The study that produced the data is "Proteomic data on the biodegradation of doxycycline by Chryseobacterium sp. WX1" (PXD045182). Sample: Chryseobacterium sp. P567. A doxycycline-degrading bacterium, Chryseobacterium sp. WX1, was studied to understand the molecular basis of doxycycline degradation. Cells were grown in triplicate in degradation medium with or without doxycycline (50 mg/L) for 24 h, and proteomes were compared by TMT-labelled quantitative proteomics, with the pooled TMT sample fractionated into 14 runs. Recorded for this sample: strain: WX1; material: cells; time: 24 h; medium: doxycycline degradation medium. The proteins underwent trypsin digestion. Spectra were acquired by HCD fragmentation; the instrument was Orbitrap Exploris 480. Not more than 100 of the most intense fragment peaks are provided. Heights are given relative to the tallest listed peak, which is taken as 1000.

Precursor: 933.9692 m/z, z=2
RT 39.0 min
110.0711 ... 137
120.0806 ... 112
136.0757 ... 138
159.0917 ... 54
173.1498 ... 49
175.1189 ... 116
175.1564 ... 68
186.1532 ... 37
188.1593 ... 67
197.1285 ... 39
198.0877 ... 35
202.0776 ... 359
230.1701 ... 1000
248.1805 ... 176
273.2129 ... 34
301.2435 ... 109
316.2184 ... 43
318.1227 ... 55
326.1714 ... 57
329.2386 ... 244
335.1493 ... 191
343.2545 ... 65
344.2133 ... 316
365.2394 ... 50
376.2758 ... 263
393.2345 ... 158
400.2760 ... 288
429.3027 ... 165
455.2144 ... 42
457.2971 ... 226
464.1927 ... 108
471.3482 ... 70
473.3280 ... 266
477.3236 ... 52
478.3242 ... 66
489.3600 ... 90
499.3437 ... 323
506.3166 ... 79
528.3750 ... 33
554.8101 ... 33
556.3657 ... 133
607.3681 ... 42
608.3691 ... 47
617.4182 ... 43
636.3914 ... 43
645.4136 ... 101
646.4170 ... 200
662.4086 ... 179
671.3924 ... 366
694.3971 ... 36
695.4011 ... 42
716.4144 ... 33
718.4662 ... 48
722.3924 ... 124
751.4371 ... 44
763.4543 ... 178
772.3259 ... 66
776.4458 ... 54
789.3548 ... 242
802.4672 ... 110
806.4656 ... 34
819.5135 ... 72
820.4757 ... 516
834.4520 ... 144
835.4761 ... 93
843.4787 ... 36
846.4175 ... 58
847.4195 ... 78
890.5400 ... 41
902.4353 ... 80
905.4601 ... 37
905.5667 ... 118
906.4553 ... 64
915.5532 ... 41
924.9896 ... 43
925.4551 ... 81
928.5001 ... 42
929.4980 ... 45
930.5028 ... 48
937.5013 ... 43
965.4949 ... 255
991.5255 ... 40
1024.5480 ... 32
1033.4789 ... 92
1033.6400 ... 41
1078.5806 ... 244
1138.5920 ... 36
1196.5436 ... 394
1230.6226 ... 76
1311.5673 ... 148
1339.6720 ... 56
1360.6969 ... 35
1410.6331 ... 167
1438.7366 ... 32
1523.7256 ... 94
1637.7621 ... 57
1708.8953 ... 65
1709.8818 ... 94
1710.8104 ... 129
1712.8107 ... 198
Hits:
1. (tmt)-NIVDYMLPVEEC(cam)R (prob. 0.99)
Modified residues: a TMT 6/10/11-plex tag on the N-terminus and carbamidomethylation on C12; Explained intensity: 42%; Backbone bonds with an ion: 10 of 12; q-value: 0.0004; Stretches of unproven order: P8-E10
Explained peaks: 136.0757 is imm Y; 175.1189 is y1+; 230.1701 is cleaved tag; 316.2184 is a1+; 318.1227 is y2-NH3+; 326.1714 is internal PVE; 335.1493 is y2+; 344.2133 is b1+; 429.3027 is a2+; 455.2144 is internal PVEE; 457.2971 is b2+; 464.1927 is y3+; 528.3750 is a3+; 556.3657 is b3+; 671.3924 is b4+; 772.3259 is y6-NH3+; 789.3548 is y6+; 806.4656 is a5+; 834.4520 is b5+; 902.4353 is y7+; 925.4551 is p-NH3++; 937.5013 is a6+; 965.4949 is b6+; 1033.4789 is y8+; 1078.5806 is b7+; 1196.5436 is y9+; 1311.5673 is y10+; 1410.6331 is y11+; 1523.7256 is y12+